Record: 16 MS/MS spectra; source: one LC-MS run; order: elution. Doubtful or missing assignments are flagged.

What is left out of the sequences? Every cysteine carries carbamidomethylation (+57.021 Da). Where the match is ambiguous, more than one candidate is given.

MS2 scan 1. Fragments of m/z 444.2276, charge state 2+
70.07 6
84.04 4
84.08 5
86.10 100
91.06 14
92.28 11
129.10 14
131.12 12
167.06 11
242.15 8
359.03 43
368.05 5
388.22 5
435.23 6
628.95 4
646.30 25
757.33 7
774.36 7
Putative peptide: IQEESGPK (good, 90%)
PTMs: none
Chemical formula: C37H62N10O15
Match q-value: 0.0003
Peaks accounted for:
70.07 → Imm-P
84.04 → Imm-E-H2O
84.08 → Imm-K-NH3
86.10 → Imm-L/I
129.10 → y1-H2O
242.15 → b2
388.22 → y4
646.30 → y6
757.33 → y7-NH3
774.36 → y7

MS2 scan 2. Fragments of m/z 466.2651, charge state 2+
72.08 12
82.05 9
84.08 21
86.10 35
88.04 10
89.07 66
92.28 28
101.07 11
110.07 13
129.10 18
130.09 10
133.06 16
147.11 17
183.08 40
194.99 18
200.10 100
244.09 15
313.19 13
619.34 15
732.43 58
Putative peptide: AQLAQTTAK (good, 90%)
PTMs: none
Chemical formula: C39H70N12O14
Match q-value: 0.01
Peaks accounted for:
84.08 → Imm-K-NH3
86.10 → Imm-L/I
101.07 → Imm-Q
129.10 → y1-H2O
130.09 → y1-NH3
147.11 → y1
183.08 → b2-NH3
200.10 → b2
313.19 → b3
619.34 → y6
732.43 → y7

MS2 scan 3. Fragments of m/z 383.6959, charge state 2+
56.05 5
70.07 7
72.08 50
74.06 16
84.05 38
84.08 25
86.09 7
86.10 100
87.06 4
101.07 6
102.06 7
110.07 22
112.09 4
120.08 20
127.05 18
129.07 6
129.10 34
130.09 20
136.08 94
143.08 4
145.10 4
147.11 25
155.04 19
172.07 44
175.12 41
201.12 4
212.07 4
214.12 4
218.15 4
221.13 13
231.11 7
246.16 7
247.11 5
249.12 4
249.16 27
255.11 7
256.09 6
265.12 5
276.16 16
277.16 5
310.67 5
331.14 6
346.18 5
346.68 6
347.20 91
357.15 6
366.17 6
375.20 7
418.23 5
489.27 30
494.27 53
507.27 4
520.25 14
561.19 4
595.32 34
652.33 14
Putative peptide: GNTFATR (firm, 99%)
PTMs: none
Chemical formula: C32H51N11O11
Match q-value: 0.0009
Peaks accounted for:
74.06 → Imm-T
87.06 → Imm-N
112.09 → Imm-R-NH3
120.08 → Imm-F
155.04 → b2-NH3
172.07 → b2
175.12 → y1
255.11 → b3-H2O
256.09 → b3-NH3
276.16 → y2
346.18 → y6-H2O^2
346.68 → y6-NH3^2
347.20 → y3
494.27 → y4
595.32 → y5

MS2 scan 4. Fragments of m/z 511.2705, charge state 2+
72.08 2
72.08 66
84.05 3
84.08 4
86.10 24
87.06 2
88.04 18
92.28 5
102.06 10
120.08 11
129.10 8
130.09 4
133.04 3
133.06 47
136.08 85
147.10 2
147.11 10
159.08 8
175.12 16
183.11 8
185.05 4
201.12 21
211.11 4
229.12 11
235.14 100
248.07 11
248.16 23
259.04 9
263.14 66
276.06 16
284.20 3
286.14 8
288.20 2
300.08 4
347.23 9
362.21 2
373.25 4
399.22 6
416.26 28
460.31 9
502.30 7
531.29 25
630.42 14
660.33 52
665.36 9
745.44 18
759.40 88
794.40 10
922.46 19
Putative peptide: VYVEDGALR (firm, 99%)
PTMs: none
Chemical formula: C45H72N12O15
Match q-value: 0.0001
Peaks accounted for:
72.08 → Imm-V
84.05 → Imm-E-H2O
86.10 → Imm-L/I
88.04 → Imm-D
102.06 → Imm-E
136.08 → Imm-Y
175.12 → y1
201.12 → int VE-CO
211.11 → int VE-H2O
229.12 → int VE
235.14 → a2
263.14 → b2
288.20 → y2
362.21 → b3
416.26 → y4
531.29 → y5
660.33 → y6
759.40 → y7
922.46 → y8
Another precursor seems to contribute: DCDGILVTK (2+), giving y1 147.11, y2 248.16, b2 276.06, y3 347.23, y4 460.31, y6 630.42, y7 745.44

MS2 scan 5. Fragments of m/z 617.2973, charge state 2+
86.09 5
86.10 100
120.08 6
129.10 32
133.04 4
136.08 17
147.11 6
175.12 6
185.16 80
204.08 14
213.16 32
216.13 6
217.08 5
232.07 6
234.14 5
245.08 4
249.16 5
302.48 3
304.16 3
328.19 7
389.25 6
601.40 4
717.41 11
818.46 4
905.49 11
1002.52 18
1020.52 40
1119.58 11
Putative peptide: CAGNDDVITLR (good, 90%)
PTMs: only the fixed ones
Chemical formula: C49H84N16O19S
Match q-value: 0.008
Peaks accounted for:
86.10 → Imm-L/I
133.04 → a1
175.12 → y1
204.08 → a2
232.07 → b2
389.25 → y3
601.40 → y5
1002.52 → y9
Another precursor seems to contribute: IVDSTGALEISK (2+), giving y1 147.11, b2 213.16, y2 234.14, b3 328.19, y7 717.41, y8 818.46, y9 905.49, y10 1020.52, y11 1119.58

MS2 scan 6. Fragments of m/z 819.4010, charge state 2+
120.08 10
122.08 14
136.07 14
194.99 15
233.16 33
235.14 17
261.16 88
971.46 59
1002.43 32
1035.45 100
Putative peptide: IFLTQPM(+15.99)GGDAMNVK (speculative, 30%) / IFLTQPMGGDAM(+15.99)NVK (speculative, 30%)
Peaks accounted for, assuming the first:
120.08 → Imm-F
233.16 → a2
261.16 → b2
971.46 → y10-CH4SO
1035.45 → y10

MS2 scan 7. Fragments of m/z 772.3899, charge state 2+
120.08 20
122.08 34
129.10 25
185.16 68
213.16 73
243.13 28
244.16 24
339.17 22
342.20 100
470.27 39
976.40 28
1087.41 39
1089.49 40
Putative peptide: VLEIIEDEETEPK (good, 90%)
PTMs: none
Chemical formula: C67H110N14O27
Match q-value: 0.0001
Peaks accounted for:
129.10 → y1-H2O
185.16 → a2
213.16 → b2
243.13 → int LE
244.16 → y2
342.20 → b3
976.40 → y8
1089.49 → y9

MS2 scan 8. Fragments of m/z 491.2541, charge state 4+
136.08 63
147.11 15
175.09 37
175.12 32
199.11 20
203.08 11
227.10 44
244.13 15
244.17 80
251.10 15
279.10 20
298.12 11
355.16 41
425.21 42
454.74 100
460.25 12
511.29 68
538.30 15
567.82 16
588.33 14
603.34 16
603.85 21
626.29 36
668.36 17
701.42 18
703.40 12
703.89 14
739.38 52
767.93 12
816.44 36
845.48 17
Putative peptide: MAPEQAEAIISAAHRPNR (good, 90%)
PTMs: none
Chemical formula: C82H136N28O26S
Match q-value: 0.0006
Peaks accounted for:
175.09 → a2
175.12 → y1
203.08 → b2
355.16 → int PEQ
454.74 → y8^2
511.29 → y9^2
567.82 → y10^2
603.34 → y11^2
603.85 → y11^2 iso1

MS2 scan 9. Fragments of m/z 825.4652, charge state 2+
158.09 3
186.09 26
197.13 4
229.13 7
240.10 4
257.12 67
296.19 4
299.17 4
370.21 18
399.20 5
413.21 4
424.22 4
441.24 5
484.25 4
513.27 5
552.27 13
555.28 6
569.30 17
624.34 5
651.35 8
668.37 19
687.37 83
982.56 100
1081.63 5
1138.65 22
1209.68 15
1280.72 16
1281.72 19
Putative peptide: NAAIAAGVPVVPGSDALK (good, 90%)
PTMs: none
Chemical formula: C73H124N20O23
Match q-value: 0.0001
Peaks accounted for:
158.09 → a2
186.09 → b2
197.13 → int VP
229.13 → a3
240.10 → b3-NH3
257.12 → b3
296.19 → int VPV
299.17 → int AAGV
370.21 → b4
424.22 → b5-NH3
441.24 → b5
552.27 → b7-NH3
569.30 → b7
651.35 → b8-NH3
668.37 → b8
687.37 → y7
982.56 → y10
1081.63 → y11
1138.65 → y12
1209.68 → y13
1280.72 → y14
1281.72 → y14 iso1

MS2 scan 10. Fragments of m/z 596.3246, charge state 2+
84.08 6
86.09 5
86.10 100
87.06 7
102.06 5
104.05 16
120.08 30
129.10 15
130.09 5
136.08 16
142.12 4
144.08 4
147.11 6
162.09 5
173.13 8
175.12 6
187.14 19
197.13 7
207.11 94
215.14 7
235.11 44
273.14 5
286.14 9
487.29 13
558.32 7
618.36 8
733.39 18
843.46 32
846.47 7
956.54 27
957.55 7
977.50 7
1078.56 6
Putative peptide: ITMLDGVLSSR (firm, 99%)
PTMs: none
Chemical formula: C50H90N14O17S
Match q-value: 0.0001
Peaks accounted for:
86.10 → Imm-L/I
104.05 → Imm-M
175.12 → y1
187.14 → a2
197.13 → b2-H2O
215.14 → b2
286.14 → int LDG
618.36 → y6
733.39 → y7
843.46 → b8
846.47 → y8
977.50 → y9
1078.56 → y10

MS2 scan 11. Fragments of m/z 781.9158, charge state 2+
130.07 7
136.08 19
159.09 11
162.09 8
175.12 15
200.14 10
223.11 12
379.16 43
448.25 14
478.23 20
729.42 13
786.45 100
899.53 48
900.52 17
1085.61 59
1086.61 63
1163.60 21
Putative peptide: SYQVWLGGSPVLTR (good, 90%)
PTMs: none
Chemical formula: C72H111N19O20
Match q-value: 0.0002
Peaks accounted for:
136.08 → Imm-Y
159.09 → Imm-W
175.12 → y1
223.11 → a2
379.16 → b3
478.23 → b4
729.42 → y7
786.45 → y8
899.53 → y9
1085.61 → y10
1086.61 → y10 iso1

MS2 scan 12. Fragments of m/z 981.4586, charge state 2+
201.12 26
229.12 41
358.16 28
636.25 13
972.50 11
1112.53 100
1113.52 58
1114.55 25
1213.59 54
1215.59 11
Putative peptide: DLEYDITPEAYTTFQR (good, 90%)
PTMs: none
Chemical formula: C88H128N20O31
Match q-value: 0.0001
Peaks accounted for:
201.12 → a2
229.12 → b2
358.16 → b3
636.25 → b5
1112.53 → y9
1213.59 → y10

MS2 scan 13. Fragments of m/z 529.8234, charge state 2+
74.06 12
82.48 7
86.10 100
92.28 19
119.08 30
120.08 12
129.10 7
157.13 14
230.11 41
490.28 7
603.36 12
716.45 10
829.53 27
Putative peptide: TQLLLAMIR (firm, 99%)
PTMs: none
Chemical formula: C47H87N13O12S
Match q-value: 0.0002
Peaks accounted for:
74.06 → a1
86.10 → Imm-L/I
230.11 → b2
490.28 → y4
603.36 → y5
716.45 → y6
829.53 → y7

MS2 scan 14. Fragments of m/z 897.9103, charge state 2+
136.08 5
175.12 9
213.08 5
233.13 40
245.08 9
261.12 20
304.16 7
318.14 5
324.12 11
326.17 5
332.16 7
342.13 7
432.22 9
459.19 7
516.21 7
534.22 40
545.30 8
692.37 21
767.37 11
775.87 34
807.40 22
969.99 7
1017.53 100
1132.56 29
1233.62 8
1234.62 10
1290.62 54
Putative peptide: EDPYGTDPIDFLQER (firm, 99%)
PTMs: none
Chemical formula: C79H115N19O29
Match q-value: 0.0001
Peaks accounted for:
136.08 → Imm-Y
175.12 → y1
233.13 → int PY-CO
245.08 → b2
261.12 → int PY
304.16 → y2
318.14 → int PYG
324.12 → b3-H2O
326.17 → int DPI
342.13 → b3
432.22 → y3
534.22 → int PYGTD
545.30 → y4
692.37 → y5
767.37 → y13-NH3^2
775.87 → y13^2
807.40 → y6
1017.53 → y8
1132.56 → y9
1233.62 → y10
1234.62 → y10 iso1
1290.62 → y11

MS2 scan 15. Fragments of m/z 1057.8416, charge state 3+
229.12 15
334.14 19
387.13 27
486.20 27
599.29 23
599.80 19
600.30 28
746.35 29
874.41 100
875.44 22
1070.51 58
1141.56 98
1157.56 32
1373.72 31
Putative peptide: CPEVLFQPNLTGLEM(+15.99)DGIADSTFQTIMK (good, 90%)
PTMs: oxidation on M15
Chemical formula: C138H219N33O46S3
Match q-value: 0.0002
Peaks accounted for:
229.12 → int EV
387.13 → b3
486.20 → b4
599.29 → b5
746.35 → b6
874.41 → b7
1070.51 → y9
1141.56 → y10

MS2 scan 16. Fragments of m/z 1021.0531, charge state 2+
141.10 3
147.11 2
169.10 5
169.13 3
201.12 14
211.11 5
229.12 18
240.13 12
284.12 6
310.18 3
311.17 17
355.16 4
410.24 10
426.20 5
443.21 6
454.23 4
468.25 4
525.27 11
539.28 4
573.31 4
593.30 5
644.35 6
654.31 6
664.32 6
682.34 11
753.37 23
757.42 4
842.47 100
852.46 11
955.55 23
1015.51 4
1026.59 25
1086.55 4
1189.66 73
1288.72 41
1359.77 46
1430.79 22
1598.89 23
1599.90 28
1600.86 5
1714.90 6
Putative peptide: EVVDPAAAVYAIPELASLGR (good, 90%)
PTMs: none
Chemical formula: C92H149N23O29
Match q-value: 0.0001
Peaks accounted for:
141.10 → int PA-CO
169.10 → int PA
201.12 → a2
211.11 → b2-H2O
229.12 → b2
240.13 → int PAA
284.12 → int DPA
310.18 → b3-H2O
311.17 → int PAAA
355.16 → int DPAA
410.24 → int PAAAV
443.21 → b4
573.31 → int PAAAVY
593.30 → b6-H2O
664.32 → b7-H2O
682.34 → b7
753.37 → b8
842.47 → y8
852.46 → b9
955.55 → y9
1015.51 → b10
1026.59 → y10
1086.55 → b11
1189.66 → y11
1288.72 → y12
1359.77 → y13
1430.79 → y14
1598.89 → y16
1599.90 → y16 iso1

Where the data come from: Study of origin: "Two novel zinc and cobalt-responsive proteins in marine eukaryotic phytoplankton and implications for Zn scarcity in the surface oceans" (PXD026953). The study asks how marine diatoms respond at the proteome level to scarce zinc and cobalt, and identifies two Zn/Co responsive proteins (ZCRP-A and ZCRP-B). In this dataset, Thalassiosira pseudonana cultures grown with added zinc (no cobalt) or with a range of added cobalt (no zinc) were analysed by label-free global proteomics. Digestion protease: trypsin. These spectra were measured on Q Exactive.